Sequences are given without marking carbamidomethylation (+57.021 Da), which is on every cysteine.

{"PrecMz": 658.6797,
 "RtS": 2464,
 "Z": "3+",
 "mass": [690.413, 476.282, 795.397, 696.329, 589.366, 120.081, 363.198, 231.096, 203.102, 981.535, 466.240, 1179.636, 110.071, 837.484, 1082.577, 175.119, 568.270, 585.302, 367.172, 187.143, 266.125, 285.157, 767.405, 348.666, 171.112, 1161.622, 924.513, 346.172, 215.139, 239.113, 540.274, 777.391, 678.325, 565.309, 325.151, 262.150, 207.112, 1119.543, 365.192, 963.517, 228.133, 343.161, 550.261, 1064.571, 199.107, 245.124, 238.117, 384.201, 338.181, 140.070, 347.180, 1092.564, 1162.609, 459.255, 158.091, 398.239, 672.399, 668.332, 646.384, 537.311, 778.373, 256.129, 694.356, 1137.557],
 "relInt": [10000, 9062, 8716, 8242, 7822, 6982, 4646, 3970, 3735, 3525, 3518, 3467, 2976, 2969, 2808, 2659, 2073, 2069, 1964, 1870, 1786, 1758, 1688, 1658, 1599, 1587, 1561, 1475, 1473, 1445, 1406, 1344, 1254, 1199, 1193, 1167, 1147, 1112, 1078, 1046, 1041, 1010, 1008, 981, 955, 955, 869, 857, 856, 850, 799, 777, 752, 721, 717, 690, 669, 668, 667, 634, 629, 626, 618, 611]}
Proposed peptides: {"TEVTHQVPTGSFTLITSR": 0.99}
Modified residues: none; Formula: C86H140N24O29; Error: -2.3 ppm; Explained intensity: 91%; Observed mass: 1973.017 Da; Residues the ladder does not order: T1-E2, V3-H5
Interpreted peaks: {"110.071": "H immonium", "120.081": "F immonium", "158.091": "y1-NH3", "171.112": "internal PT-CO", "175.119": "y1", "187.143": "internal TL-CO", "199.107": "internal PT", "203.102": "a2", "215.139": "internal TL", "228.133": "internal QV", "231.096": "b2", "238.117": "internal PTG-H2O", "239.113": "internal TH", "245.124": "y2-NH3", "256.129": "internal PTG", "262.150": "y2", "266.125": "internal HQ", "338.181": "internal VTH", "343.161": "internal PTGS", "346.172": "y3-NH3", "348.666": "b6 2+", "363.198": "y3", "365.192": "internal HQV", "367.172": "internal THQ", "459.255": "y4-NH3", "466.240": "internal VTHQ", "476.282": "y4", "540.274": "a5", "550.261": "b5-H2O", "568.270": "b5", "589.366": "y5", "668.332": "a6", "672.399": "y6-H2O", "678.325": "b6-H2O", "690.413": "y6", "696.329": "b6", "767.405": "a7", "777.391": "b7-H2O", "778.373": "b7-NH3", "795.397": "b7", "837.484": "y7", "924.513": "y8", "963.517": "y9-H2O", "981.535": "y9", "1064.571": "y10-H2O", "1082.577": "y10", "1119.543": "b11-H2O", "1137.557": "b11", "1161.622": "y11-H2O", "1162.609": "y11-NH3", "1179.636": "y11"}

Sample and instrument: Conditions of this sample: run type: standard. Fragmented by HCD. The sample consists of synthetic peptides.